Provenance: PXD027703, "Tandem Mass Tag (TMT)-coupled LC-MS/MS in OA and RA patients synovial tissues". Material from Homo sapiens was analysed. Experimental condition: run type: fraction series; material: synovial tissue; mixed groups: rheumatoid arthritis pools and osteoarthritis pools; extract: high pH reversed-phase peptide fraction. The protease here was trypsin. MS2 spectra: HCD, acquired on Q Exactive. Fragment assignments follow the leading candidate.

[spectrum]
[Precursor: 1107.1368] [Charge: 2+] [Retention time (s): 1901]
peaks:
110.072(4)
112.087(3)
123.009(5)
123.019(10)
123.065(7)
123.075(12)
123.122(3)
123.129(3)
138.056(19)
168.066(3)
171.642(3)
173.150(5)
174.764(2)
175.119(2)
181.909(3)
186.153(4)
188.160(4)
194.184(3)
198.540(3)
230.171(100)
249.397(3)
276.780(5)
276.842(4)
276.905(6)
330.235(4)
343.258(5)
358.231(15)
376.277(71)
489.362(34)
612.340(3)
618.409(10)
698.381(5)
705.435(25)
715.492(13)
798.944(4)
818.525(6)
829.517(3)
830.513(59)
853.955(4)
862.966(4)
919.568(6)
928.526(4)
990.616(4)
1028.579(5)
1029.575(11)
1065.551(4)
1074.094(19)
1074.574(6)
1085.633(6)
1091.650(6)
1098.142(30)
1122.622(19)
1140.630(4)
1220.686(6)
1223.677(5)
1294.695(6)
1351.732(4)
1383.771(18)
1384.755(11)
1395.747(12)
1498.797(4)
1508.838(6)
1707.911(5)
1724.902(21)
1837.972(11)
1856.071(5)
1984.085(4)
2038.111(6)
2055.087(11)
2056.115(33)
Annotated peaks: y1 376.28 | y2 489.36 | y3 618.41 | y4 705.44 | y5 818.53 | y6 919.57 | y7 990.62 | y8 1091.65 | y9 1220.69 | y10 1383.77 | y11 1498.80 | y12 1856.07 | y12^2 928.53 | b1 358.23 | b2 715.49 | b3 830.51 | b5 1122.62 | b6 1223.68 | b6^2 612.34 | b7 1294.70 | b8 1395.75 | b8^2 698.38 | b9 1508.84 | b11 1724.90 | b11^2 862.97 | b12 1837.97 | b11-NH3 1707.91 | b11-H2O^2 853.96 | a1 330.24 | prec-H2O^2 1098.14 | intact tag 230.17
Proposed sequence: [TMT6plex]-QK[TMT6plex]DYETATLSEIK[TMT6plex]
How sure: near certain
Modifications: a TMT 6/10/11-plex tag on the N-terminus, a TMT 6/10/11-plex tag on K2 and a TMT 6/10/11-plex tag on K13; Formula: C90[13C]12H168N19[15N]3O31; Bond coverage: 12 of 12; Species: Homo sapiens; Neutral mass: 2212.259 Da; Order taken from the database: none